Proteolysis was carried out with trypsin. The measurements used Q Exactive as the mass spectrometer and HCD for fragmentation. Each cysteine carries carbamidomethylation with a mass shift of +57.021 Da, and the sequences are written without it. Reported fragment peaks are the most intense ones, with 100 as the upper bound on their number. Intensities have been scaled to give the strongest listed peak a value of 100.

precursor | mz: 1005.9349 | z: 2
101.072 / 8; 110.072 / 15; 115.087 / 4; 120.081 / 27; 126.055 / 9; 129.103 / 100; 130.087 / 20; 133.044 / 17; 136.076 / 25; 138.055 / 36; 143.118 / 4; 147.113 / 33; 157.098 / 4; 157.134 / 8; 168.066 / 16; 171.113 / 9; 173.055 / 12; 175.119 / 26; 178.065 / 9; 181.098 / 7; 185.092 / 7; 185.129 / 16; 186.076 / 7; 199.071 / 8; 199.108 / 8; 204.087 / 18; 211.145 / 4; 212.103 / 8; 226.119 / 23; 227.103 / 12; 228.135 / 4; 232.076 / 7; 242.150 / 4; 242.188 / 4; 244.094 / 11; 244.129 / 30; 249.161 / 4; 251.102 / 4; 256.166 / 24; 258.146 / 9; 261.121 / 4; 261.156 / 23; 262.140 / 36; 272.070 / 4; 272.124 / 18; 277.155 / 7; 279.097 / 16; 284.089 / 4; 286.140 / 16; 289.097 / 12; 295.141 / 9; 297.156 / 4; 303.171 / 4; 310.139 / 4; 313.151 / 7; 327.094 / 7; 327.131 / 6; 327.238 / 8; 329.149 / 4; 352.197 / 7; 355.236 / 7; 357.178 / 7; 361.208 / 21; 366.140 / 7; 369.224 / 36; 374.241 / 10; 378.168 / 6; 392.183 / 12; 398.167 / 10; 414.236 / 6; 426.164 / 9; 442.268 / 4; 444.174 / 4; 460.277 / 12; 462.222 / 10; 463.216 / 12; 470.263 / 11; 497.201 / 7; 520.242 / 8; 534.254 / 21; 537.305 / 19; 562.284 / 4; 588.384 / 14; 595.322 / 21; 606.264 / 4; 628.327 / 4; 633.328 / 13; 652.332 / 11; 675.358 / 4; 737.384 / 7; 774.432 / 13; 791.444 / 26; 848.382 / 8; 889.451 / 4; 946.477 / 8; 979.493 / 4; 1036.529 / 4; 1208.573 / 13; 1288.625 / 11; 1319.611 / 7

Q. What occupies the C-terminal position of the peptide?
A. Lysine, K.

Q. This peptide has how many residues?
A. Residues: 19.

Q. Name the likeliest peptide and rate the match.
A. DGVGDACQGDFDADKVVDK
Assignment confidence: confident, 99%

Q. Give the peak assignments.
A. 129.103: y1-18, 262.140: y2, 147.113: y1, 244.129: a3, 120.081: imm(F), 361.208: y3, 130.087: y1-17, 272.124: b3, 133.044: imm(C(cam)), 1208.573: y11, 774.432: y7, 460.277: y4, 173.055: b2, 244.094: int(GDA), 426.164: b5-18, 327.238: int(KVV), 101.072: imm(Q), 1319.611: y12-17, 497.201: b6-18, 414.236: int(ADKV), 444.174: b5, 329.149: b4, 889.451: y8, 442.268: y4-18, 1036.529: y9

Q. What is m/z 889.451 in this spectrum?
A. The peak at m/z 889.451 is assigned to y8, which represents the last 8 residues (DADKVVDK), charge 1+.